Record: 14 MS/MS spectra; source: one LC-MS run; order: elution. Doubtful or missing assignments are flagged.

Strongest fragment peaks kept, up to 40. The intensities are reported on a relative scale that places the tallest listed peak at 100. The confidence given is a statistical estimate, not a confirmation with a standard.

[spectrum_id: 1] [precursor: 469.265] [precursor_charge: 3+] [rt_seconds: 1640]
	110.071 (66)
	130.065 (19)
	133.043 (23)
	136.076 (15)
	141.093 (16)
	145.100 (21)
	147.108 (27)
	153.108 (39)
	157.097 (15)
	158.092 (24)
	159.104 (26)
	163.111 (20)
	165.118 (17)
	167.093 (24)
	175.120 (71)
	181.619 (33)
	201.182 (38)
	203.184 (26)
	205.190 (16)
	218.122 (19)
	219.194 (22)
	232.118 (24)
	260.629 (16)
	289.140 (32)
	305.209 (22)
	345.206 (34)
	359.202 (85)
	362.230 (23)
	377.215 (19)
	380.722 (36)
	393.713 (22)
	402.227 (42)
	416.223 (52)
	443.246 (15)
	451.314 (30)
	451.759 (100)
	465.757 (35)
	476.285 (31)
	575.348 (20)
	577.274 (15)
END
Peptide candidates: {"(+304.21)-FAH(+57.02)NVVTTR": 0.55}
Annotation: 175.12: y_1+; 377.22: y_3+; 476.29: y_4+; 575.35: y_5+; 345.21: y_6++; 359.20: b_3++; 416.22: b_4++; 465.76: b_5++; 158.09: y_1-NH3+; 110.07: immonium H

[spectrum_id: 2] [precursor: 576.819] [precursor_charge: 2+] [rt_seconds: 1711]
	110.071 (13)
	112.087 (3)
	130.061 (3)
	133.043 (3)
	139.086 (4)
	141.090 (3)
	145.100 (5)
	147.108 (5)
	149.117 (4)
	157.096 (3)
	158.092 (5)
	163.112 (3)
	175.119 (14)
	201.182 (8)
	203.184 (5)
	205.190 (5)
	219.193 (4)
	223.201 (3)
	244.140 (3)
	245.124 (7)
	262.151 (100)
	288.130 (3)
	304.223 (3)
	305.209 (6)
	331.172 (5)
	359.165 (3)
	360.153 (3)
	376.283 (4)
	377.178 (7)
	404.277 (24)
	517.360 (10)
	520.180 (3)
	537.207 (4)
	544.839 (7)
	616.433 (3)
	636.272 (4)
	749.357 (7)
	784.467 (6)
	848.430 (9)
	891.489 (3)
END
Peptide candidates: {"(+304.21)-VIVC(+57.02)N(+0.98)SR": 0.99}
Formula: C41[13C]7H85N14[15N]O15S
Calculated monoisotopic mass: 1151.6275 Da
Order not shown by the fragments: none
Annotation: 175.12: y_1+; 262.15: y_2+; 377.18: y_3+; 537.21: y_4+; 636.27: y_5+; 749.36: y_6+; 404.28: b_1+; 517.36: b_2+; 616.43: b_3+; 891.49: b_5+; 158.09: y_1-NH3+; 244.14: y_2-H2O+; 245.12: y_2-NH3+; 359.17: y_3-H2O+; 360.15: y_3-NH3+; 520.18: y_4-NH3+; 376.28: a_1+; 112.09: immonium R-NH3; 133.04: immonium C(cam)

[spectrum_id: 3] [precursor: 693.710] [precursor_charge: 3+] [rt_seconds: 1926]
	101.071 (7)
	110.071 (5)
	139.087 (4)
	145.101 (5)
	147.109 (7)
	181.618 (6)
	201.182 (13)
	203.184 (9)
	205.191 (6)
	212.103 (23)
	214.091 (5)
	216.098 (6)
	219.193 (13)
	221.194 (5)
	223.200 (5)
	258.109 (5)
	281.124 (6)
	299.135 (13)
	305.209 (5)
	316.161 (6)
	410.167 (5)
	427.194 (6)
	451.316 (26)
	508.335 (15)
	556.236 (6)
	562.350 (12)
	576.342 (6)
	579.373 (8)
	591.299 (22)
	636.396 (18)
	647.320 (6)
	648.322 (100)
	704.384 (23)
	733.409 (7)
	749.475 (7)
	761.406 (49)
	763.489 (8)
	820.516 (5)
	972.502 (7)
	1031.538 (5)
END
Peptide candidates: {"(+304.21)-GGGD(+57.02)LPNSQEALQK(+304.21)": 0.35}
Annotation: 451.32: y_1+; 579.37: y_2+; 763.49: y_4+; 648.32: b_4+; 761.41: b_5+; 972.50: b_7+; 562.35: y_2-NH3+; 733.41: a_5+; 212.10: internal-PN; 216.10: internal-SQ; 258.11: internal-QE; 281.12: internal-PNS-H2O; 299.14: internal-PNS; 427.19: internal-PNSQ; 556.24: internal-PNSQE; 101.07: immonium Q; 305.21: tag ion

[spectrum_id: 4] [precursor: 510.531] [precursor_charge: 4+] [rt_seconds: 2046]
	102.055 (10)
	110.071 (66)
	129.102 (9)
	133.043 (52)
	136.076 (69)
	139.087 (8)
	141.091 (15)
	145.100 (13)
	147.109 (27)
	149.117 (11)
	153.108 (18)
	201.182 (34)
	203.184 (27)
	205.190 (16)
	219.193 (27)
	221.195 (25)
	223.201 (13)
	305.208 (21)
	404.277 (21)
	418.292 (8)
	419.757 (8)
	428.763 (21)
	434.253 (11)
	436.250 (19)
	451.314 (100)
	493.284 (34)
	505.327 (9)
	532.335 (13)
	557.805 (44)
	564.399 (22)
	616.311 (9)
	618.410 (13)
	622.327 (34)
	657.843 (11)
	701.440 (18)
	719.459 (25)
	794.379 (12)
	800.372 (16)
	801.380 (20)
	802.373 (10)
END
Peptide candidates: {"(+304.21)-VTLTHEEEAC(+57.02)LK(+304.21) selected as M+1": 0.99}
Formula: C74[13C]14H148N22[15N]2O28S
Calculated monoisotopic mass: 2037.1026 Da
Order not shown by the fragments: none
Annotation: 451.31: y_1+; 564.40: y_2+; 404.28: b_1+; 505.33: b_2+; 618.41: b_3+; 719.46: b_4+; 428.76: b_5++; 493.28: b_6++; 557.81: b_7++; 622.33: b_8++; 657.84: b_9++; 701.44: b_4-H2O+; 419.76: b_5-H2O++; 102.06: immonium E; 110.07: immonium H; 133.04: immonium C(cam)

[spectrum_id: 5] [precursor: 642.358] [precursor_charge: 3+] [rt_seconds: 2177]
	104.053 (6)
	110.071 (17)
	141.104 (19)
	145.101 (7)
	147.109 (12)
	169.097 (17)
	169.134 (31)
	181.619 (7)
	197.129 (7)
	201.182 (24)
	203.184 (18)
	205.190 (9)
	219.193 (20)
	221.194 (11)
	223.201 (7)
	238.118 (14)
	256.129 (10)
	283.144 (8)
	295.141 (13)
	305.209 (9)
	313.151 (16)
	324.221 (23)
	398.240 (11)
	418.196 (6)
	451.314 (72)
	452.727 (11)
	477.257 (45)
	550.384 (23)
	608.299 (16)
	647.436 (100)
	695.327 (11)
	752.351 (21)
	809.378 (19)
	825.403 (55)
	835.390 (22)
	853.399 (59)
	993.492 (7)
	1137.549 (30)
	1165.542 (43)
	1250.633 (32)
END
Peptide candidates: {"(+304.21)-D(+57.02)MSGTPASGIPVK(+304.21)": 0.75}
Annotation: 451.31: y_1+; 550.38: y_2+; 647.44: y_3+; 324.22: y_3++; 477.26: b_1+; 608.30: b_2+; 695.33: b_3+; 752.35: b_4+; 853.40: b_5+; 1165.54: b_9+; 835.39: b_5-H2O+; 825.40: a_5+; 1137.55: a_9+; 169.10: internal-PA; 169.13: internal-PV-CO; 197.13: internal-PV; 238.12: internal-GTP-H2O; 256.13: internal-GTP; 313.15: internal-PASG; 104.05: immonium M; 305.21: tag ion

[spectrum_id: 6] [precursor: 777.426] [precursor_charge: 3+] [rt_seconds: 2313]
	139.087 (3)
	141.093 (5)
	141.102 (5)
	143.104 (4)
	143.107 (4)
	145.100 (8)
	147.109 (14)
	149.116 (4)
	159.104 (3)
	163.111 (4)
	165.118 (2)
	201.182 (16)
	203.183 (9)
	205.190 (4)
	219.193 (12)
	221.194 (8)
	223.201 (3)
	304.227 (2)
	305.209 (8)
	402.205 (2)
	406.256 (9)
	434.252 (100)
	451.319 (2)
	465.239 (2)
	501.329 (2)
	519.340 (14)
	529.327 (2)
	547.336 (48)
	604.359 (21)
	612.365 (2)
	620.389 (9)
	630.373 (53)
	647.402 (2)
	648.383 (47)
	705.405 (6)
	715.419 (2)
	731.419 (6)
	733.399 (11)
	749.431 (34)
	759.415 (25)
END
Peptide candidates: unidentified

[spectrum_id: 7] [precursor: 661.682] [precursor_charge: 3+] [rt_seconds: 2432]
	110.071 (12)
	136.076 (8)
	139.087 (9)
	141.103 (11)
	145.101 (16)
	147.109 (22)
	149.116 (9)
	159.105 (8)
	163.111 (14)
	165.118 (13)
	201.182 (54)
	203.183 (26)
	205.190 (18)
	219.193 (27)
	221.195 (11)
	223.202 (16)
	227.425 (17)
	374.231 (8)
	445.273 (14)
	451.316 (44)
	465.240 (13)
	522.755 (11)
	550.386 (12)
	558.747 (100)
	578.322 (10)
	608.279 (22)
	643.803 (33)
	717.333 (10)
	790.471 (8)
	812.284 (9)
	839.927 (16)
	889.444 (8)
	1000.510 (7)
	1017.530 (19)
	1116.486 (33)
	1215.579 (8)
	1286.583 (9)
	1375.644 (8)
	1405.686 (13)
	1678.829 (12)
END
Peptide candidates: {"(+304.21)-C(+57.02)LAEGSGDVAFVK(+304.21) + a sodium ion in place of a proton (+21.982 Da) (site open)": 0.90}
Annotation: 451.32: y_1+; 550.39: y_2+; 465.24: b_1+; 578.32: b_2+; 1116.49: b_8+; 1215.58: b_9+; 1286.58: b_10+

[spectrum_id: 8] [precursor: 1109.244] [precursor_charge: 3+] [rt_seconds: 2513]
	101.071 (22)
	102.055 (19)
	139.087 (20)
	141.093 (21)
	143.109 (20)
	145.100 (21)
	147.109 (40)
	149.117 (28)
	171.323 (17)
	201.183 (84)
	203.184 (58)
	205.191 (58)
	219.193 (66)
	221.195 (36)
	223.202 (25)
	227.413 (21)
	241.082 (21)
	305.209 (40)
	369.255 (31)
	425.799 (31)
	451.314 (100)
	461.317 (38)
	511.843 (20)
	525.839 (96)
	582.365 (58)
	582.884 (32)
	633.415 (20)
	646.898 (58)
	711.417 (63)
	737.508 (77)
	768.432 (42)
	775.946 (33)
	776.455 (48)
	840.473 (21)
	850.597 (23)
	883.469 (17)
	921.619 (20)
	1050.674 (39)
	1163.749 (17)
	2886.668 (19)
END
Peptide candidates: {"(+304.21)-K(+304.21)IAELEEEQSQGSTTNSDWMK(+304.21) selected as M+2": 0.85, "(+304.21)-K(+304.21)IAELEEEQ(+0.98)SQGSTTNSDWMK(+304.21) selected as M+1": 0.10}
A deamidated peptide is hard to tell from a heavier isotope of the unmodified one.
Formula: C121[13C]21H231N36[15N]3O49S
Calculated monoisotopic mass: 3322.7119 Da
Order not shown by the fragments: Q9-S17
Annotation (first sequence): 451.31: y_1+; 582.37: y_2+; 768.43: y_3+; 883.47: y_4+; 737.51: b_1+; 369.26: b_1++; 850.60: b_2+; 425.80: b_2++; 921.62: b_3+; 461.32: b_3++; 1050.67: b_4+; 525.84: b_4++; 1163.75: b_5+; 646.90: b_6++; 711.42: b_7++; 775.95: b_8++; 101.07: immonium Q; 102.06: immonium E; 305.21: tag ion

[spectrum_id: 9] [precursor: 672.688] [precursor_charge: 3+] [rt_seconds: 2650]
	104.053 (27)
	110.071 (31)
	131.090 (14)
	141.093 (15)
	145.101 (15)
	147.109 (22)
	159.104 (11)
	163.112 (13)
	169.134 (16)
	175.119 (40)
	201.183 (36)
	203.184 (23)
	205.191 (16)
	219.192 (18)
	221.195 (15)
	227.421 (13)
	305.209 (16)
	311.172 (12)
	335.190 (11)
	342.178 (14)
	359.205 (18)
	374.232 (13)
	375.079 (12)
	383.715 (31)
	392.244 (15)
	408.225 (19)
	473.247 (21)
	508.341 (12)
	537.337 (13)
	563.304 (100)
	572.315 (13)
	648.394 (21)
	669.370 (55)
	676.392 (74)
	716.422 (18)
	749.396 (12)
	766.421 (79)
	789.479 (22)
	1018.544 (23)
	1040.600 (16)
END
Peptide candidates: {"(+304.21)-SGNLLNDMTPPVNPSR": 0.99}
Formula: C78[13C]7H142N25[15N]O28S
Calculated monoisotopic mass: 2015.0413 Da
Termini: one end was not made by the enzyme
Order not shown by the fragments: G2-N3, N6-D7, M8-T9, P14-S15
Annotation: 175.12: y_1+; 359.21: y_3+; 473.25: y_4+; 572.32: y_5+; 669.37: y_6+; 335.19: y_6++; 766.42: y_7+; 383.72: y_7++; 392.24: b_1+; 563.30: b_3+; 676.39: b_4+; 789.48: b_5+; 1018.54: b_7+; 342.18: y_3-NH3+; 749.40: y_7-NH3+; 648.39: a_4+; 311.17: internal-PVN; 408.23: internal-PPVN; 104.05: immonium M

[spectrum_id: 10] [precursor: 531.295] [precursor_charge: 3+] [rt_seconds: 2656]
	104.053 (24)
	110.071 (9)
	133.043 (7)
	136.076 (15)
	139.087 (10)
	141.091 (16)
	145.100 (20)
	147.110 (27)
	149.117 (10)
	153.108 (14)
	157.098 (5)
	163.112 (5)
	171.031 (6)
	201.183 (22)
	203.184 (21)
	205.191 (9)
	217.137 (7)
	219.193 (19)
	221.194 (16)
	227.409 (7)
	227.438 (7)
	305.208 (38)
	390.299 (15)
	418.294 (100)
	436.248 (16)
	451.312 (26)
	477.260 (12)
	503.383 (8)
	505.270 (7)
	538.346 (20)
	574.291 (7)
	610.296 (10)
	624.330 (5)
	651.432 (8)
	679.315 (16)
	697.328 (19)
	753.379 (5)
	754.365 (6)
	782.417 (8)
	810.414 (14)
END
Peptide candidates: {"(+304.21)-MC(+71.04)SLMLSK(+304.21)": 0.90}
Formula: C54[13C]14H122N16[15N]2O18S3
Calculated monoisotopic mass: 1590.8757 Da
Order not shown by the fragments: none
Annotation: 451.31: y_1+; 538.35: y_2+; 651.43: y_3+; 436.25: b_1+; 610.30: b_2+; 697.33: b_3+; 810.41: b_4+; 679.32: b_3-H2O+; 782.42: a_4+; 104.05: immonium M; 305.21: tag ion

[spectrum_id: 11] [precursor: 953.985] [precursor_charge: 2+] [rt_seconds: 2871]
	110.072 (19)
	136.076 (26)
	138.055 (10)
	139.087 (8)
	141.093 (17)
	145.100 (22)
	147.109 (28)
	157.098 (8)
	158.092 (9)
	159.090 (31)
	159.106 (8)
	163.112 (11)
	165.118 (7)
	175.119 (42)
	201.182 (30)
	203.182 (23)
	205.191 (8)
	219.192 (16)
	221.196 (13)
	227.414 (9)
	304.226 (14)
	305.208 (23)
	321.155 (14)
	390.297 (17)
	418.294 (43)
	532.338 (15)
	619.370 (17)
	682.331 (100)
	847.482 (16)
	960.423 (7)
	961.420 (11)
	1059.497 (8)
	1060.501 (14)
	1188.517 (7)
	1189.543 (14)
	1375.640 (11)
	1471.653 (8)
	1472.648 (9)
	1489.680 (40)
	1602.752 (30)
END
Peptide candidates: {"(+304.21)-INSVEVYDGTWYR selected as M+1": 0.99}
Formula: C80[13C]7H128N21[15N]O26
Calculated monoisotopic mass: 1904.9575 Da
Order not shown by the fragments: Y7-D8, G9-Y12
Annotation: 175.12: y_1+; 682.33: y_5+; 960.42: y_7+; 1059.50: y_8+; 1188.52: y_9+; 418.29: b_1+; 532.34: b_2+; 619.37: b_3+; 847.48: b_5+; 158.09: y_1-NH3+; 321.16: y_2-NH3+; 1471.65: y_12-NH3+; 390.30: a_1+; 136.08: immonium Y; 159.09: immonium W; 961.42: y_7+ isotope; 1060.50: y_8+ isotope; 1472.65: y_12-NH3+ isotope

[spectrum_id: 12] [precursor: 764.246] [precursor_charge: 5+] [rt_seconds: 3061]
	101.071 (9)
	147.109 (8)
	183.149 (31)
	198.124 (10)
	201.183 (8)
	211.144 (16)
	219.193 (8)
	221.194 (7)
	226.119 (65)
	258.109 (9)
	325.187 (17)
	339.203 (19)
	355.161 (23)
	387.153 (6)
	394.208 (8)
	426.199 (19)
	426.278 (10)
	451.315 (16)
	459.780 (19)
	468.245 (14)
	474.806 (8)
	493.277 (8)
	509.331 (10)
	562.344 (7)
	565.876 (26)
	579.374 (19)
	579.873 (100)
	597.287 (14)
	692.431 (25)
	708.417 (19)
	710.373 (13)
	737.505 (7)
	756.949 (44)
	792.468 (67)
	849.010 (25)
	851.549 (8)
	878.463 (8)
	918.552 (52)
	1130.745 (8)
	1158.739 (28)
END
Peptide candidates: {"(+304.21)-K(+304.21)GGPPLPQEAIPLQEELPAPQVPIEQK(+304.21) selected as M+1": 0.85}
Formula: C153[13C]21H287N42[15N]3O49
Calculated monoisotopic mass: 3815.1965 Da
Order not shown by the fragments: P5-L6, P7-Q8, P12-V22, P23-I24
Annotation: 451.32: y_1+; 579.37: y_2+; 708.42: y_3+; 918.55: y_5+; 459.78: y_5++; 737.51: b_1+; 851.55: b_3+; 426.28: b_3++; 474.81: b_4++; 1158.74: b_6+; 579.87: b_6++; 692.43: b_8++; 756.95: b_9++; 792.47: b_10++; 849.01: b_11++; 562.34: y_2-NH3+; 1130.75: a_6+; 183.15: internal-PL-CO; 198.12: internal-PQ-CO; 211.14: internal-PL; 226.12: internal-PQ; 258.11: internal-QE; 325.19: internal-PQV; 339.20: internal-LPQ; 355.16: internal-PQE; 394.21: internal-PAPQ; 426.20: internal-PQEA; 468.25: internal-LPQE; 493.28: internal-PAPQV; 597.29: internal-PLQEE; 710.37: internal-PLQEEL; 101.07: immonium Q

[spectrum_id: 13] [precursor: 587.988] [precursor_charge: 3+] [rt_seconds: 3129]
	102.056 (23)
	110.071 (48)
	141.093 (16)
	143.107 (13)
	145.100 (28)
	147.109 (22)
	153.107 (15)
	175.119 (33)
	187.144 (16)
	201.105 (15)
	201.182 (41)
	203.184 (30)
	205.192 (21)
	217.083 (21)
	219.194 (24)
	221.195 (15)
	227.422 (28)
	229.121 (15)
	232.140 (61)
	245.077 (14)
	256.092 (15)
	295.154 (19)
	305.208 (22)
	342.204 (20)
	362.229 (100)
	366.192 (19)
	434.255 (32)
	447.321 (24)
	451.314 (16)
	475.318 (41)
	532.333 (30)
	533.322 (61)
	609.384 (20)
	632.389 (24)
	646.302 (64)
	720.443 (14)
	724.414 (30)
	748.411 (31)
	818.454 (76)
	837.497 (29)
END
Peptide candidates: {"(+304.21)-EVVADLALPMADGR selected as M+1": 0.99}
Formula: C69[13C]7H129N20[15N]O24S
Calculated monoisotopic mass: 1759.9445 Da
Order not shown by the fragments: A4-D5, L6-L8, P9-D12
Annotation: 175.12: y_1+; 232.14: y_2+; 646.30: y_6+; 434.26: b_1+; 533.32: b_2+; 632.39: b_3+; 818.45: b_5+; 102.06: immonium E

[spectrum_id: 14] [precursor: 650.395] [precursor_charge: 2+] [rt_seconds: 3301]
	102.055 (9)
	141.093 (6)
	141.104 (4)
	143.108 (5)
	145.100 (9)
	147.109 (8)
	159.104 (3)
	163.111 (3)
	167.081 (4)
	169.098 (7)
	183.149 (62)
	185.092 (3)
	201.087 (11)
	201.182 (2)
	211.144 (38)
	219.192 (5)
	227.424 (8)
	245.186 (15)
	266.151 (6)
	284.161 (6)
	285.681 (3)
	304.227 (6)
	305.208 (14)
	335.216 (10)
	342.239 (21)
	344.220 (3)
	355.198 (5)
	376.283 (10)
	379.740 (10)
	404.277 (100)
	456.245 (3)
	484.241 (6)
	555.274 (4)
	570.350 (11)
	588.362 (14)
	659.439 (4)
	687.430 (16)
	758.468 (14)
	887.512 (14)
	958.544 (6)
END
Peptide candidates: {"(+304.21)-VPSVAEAPLL": 0.99}
Formula: C53[13C]7H102N13[15N]O17
Calculated monoisotopic mass: 1298.7753 Da
Termini: one end was not made by the enzyme
Order not shown by the fragments: P2-S3
Annotation: 245.19: y_2+; 342.24: y_3+; 404.28: b_1+; 588.36: b_3+; 687.43: b_4+; 758.47: b_5+; 887.51: b_6+; 958.54: b_7+; 570.35: b_3-H2O+; 376.28: a_1+; 659.44: a_4+; 167.08: internal-PS-H2O; 169.10: internal-AP; 183.15: internal-PL-CO; 185.09: internal-PS; 201.09: internal-AE; 211.14: internal-PL; 266.15: internal-PSV-H2O; 284.16: internal-PSV; 355.20: internal-PSVA; 484.24: internal-PSVAE; 555.27: internal-PSVAEA; 102.06: immonium E; 305.21: tag ion

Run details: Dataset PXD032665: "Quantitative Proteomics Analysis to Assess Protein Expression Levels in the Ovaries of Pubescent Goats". The sample material stems from Capra hircus. Sample details: strain: Anhui white goat; material: ovary; itraq mix: prepubertal and pubertal ovaries. Proteolysis: trypsin. For these measurements the instrument was Q Exactive HF.